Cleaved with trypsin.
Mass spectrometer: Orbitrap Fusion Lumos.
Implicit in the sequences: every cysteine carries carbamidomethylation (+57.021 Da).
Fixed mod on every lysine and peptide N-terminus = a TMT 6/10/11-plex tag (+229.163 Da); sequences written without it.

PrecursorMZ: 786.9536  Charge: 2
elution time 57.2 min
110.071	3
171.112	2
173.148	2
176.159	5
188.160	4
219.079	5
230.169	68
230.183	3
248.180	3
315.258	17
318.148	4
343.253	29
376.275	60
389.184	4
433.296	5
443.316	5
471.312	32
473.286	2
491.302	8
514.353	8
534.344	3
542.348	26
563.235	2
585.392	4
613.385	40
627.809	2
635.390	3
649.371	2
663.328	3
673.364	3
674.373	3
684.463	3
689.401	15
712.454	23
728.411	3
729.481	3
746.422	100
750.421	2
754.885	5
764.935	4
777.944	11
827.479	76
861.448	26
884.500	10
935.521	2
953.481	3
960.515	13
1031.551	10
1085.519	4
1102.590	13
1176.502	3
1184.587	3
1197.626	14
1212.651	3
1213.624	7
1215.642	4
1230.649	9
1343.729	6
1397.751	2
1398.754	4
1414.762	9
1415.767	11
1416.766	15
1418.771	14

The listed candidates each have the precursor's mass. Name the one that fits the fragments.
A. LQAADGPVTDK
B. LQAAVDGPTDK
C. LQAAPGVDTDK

B - LQAAVDGPTDK. Compare the matched b and y ions: 12 for A, 17 for B and 11 for C.

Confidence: confident, 99%
Explained peaks: 171.112 (int. AV), 230.169 (intact tag), 315.258 (a1), 343.253 (b1), 376.275 (y1), 443.316 (a2), 471.312 (b2), 473.286 (y2-H2O), 491.302 (y2), 514.353 (a3), 542.348 (b3), 585.392 (a4), 613.385 (b4), 684.463 (a5), 689.401 (y4), 712.454 (b5), 728.411 (y5-H2O), 746.422 (y5), 777.944 (precursor-H2O^2), 827.479 (b6), 861.448 (y6), 884.500 (b7), 960.515 (y7), 1031.551 (y8), 1102.590 (y9), 1197.626 (b10), 1213.624 (y10-NH3), 1230.649 (y10)